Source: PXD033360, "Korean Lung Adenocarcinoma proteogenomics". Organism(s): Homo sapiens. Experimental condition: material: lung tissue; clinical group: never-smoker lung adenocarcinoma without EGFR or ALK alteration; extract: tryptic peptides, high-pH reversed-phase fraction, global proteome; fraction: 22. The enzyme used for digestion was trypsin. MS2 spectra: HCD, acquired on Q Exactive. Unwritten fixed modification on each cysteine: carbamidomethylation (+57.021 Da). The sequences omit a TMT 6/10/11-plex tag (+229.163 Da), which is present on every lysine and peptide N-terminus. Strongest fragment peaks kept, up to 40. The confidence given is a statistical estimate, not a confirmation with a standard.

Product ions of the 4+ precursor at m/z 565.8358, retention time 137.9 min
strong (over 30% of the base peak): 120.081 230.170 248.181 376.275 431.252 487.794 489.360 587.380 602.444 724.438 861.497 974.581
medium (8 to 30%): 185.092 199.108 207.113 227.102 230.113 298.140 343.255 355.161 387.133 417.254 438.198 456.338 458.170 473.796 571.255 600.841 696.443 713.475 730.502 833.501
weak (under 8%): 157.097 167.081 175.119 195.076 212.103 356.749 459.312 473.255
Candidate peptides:
- ILMHHIPEQTTQLLK (0.99)
Elemental formula: C97[13C]8H176N24[15N]2O26S | Share of listed intensity explained: 71% | Cleavages seen: 11 of 14 | Neutral mass: 2259.314 Da
Identified fragments:
- 199.11: int PE-CO
- 212.10: int QT-H2O
- 227.10: int PE
- 230.11: int QT
- 230.17: intact tag
- 343.26: b1
- 355.16: int PEQ
- 376.28: y1
- 431.25: b5^2
- 456.34: b2
- 487.79: b6^2
- 489.36: y2
- 587.38: b3
- 600.84: b8^2
- 602.44: y3
- 696.44: a4
- 713.48: y4-NH3
- 724.44: b4
- 730.50: y4
- 833.50: a5
- 861.50: b5
- 974.58: b6